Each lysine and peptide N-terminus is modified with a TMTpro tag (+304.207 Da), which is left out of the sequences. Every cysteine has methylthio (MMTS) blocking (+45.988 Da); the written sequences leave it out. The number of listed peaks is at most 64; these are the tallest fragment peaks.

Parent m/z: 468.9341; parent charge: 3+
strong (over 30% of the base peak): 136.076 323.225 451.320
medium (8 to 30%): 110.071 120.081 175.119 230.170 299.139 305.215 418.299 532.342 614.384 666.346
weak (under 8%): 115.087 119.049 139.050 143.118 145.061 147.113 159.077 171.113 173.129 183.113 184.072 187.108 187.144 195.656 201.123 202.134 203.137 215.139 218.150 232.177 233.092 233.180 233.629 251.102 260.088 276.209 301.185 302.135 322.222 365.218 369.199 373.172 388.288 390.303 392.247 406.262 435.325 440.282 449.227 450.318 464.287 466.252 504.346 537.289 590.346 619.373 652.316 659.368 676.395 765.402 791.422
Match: LNSGDYK
Chance of being right: 0.98
Modified residues: only the fixed ones; Molecular formula: C50[13C]14H103N11[15N]4O19; Calculated mass: 1403.7906 Da; Precursor error: -7.2 ppm; Explained intensity: 50%; Bonds covered: 6 of 6; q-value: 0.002; Protein: Staphylococcal nuclease domain-containing protein 1 (SND1, Q7KZF4); Neutral mass: 1403.780 Da; Residues whose order the peaks leave open: none
Assignments: 136.076 = imm. Y, 145.061 = int. SG, 260.088 = int. SGD, 305.215 = intact tag, 390.303 = a1, 418.299 = b1, 451.320 = y1, 504.346 = a2, 532.342 = b2, 614.384 = y2, 619.373 = b3, 659.368 = b4-NH3, 676.395 = b4, 791.422 = b5

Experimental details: The material is from Homo sapiens. Sample details: strain: LNCaP; material: nuclear lysate. The digest was prepared with trypsin. Instrument: Orbitrap Exploris 480; fragmentation: HCD.